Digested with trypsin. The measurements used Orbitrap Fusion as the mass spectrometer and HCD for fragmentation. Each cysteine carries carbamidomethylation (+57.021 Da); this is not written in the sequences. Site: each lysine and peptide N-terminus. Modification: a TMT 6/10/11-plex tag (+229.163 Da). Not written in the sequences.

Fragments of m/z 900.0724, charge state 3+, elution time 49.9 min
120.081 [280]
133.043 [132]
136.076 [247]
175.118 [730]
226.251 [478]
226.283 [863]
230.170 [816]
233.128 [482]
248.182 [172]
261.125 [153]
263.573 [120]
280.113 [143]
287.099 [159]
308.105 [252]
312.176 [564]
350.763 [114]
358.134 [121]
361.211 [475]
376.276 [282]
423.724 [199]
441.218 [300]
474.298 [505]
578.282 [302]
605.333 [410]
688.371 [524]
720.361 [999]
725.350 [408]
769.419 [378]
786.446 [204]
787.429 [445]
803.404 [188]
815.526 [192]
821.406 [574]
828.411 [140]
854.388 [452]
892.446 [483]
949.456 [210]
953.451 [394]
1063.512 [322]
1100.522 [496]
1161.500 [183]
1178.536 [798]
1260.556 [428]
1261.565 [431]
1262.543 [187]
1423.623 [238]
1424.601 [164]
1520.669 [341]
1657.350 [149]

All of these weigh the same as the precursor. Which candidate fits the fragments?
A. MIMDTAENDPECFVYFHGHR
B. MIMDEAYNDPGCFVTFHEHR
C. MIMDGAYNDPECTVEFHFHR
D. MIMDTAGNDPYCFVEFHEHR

The answer is D, MIMDTAGNDPYCFVEFHEHR.

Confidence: almost certain
Peak identities: 120.081: Imm-F, 133.043: Imm-C(cam), 136.076: Imm-Y, 175.118: y1, 230.170: intact tag, 233.128: internal PY-28, 261.125: internal PY, 280.113: internal CF-28, 287.099: internal GND, 308.105: internal CF, 312.176: y2, 358.134: internal AGND, 361.211: b1, 441.218: y3, 474.298: b2, 578.282: y4, 605.333: b3, 720.361: b4, 725.350: y5, 803.404: b5-18, 821.406: b5, 854.388: y6, 892.446: b6, 949.456: b7, 953.451: y7, 1063.512: b8, 1100.522: y8, 1161.500: b9-17, 1178.536: b9, 1260.556: y9, 1261.565: y9 iso1, 1262.543: b19(2+), 1423.623: y10, 1520.669: y11